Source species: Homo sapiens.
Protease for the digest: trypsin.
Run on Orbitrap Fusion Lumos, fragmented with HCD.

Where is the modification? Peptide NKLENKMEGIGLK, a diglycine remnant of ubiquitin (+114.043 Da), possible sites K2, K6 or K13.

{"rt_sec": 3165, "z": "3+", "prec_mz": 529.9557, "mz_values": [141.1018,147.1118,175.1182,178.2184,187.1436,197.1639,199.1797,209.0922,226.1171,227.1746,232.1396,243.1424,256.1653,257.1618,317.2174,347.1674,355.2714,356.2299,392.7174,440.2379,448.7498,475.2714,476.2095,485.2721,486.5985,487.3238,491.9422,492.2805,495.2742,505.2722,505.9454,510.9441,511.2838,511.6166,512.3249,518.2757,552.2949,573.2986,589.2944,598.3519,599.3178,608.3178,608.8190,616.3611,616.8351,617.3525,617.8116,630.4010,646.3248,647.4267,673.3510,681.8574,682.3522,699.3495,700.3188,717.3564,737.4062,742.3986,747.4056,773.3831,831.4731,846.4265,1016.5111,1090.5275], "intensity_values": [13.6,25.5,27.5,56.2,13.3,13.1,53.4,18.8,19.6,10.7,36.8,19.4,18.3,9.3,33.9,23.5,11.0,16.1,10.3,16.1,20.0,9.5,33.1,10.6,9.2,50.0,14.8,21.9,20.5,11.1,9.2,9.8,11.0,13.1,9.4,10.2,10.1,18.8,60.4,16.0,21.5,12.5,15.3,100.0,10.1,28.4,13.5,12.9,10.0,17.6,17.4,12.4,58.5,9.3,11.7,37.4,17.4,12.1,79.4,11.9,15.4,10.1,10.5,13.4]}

The location is K6: NKLENK[+114.0429]MEGIGLK. Supporting ion data: b2 at 243.1424, b3 at 356.2299 and y11²⁺ at 673.3510. Fit: K6, not K2. Localization to K6 is in line with y5 at 487.3238, y6 at 616.3611 and y7 at 747.4056; localization to K13 is not.

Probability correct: 99%
Marked peaks:
y1 147.1118
b2-NH3 226.1171
b2 243.1424
y3 317.2174
b3 356.2299
b4 485.2721
y5 487.3238
y12³⁺ 491.9422
y12³⁺ 13C 492.2805
y8²⁺ 495.2742
y9²⁺ 552.2949
y6-H2O 598.3519
b5 599.3178
y6 616.3611
y11²⁺ 673.3510
y12²⁺ 737.4062
y7 747.4056